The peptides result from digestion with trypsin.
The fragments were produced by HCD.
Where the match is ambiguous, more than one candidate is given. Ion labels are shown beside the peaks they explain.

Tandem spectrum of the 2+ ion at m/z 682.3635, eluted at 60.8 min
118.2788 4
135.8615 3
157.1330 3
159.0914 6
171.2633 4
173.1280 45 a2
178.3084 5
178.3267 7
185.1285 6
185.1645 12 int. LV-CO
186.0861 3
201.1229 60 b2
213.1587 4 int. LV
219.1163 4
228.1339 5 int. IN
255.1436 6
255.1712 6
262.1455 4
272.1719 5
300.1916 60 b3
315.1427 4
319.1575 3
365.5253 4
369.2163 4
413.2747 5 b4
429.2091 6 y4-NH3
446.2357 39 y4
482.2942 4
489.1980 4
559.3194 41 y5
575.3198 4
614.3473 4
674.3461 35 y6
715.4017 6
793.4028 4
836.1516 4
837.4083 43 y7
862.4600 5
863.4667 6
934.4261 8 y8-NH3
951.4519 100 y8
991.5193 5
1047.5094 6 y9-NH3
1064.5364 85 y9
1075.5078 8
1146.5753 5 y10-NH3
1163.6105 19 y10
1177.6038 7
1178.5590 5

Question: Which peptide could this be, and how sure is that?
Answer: SLVINYDLPSSR (99%)